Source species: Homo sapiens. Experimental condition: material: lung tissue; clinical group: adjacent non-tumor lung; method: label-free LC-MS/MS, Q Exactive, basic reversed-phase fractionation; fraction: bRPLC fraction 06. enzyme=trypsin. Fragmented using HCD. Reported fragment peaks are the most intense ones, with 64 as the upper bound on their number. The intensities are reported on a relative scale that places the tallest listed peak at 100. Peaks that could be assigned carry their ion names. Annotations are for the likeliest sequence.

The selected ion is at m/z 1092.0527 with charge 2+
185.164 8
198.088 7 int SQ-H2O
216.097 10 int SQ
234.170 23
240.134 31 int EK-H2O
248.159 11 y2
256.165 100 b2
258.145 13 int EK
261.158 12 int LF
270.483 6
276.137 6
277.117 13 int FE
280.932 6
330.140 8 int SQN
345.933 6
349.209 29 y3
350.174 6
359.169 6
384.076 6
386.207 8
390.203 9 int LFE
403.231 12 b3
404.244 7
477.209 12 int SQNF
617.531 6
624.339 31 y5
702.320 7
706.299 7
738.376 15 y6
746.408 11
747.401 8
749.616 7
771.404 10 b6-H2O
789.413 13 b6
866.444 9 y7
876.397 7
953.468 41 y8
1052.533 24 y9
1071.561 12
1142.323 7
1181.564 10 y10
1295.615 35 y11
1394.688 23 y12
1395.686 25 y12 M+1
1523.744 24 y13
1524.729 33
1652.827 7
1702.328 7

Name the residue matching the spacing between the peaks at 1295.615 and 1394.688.
The gap is 99.073, which matches valine (V), residue mass 99.068.

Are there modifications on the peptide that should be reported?
Yes. The peptide carries the following: carbamylation on the N-terminus.

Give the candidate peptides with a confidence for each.
[+43.0058]-VLFEKEVNEVSQNFQTTK
Estimated probability: 0.99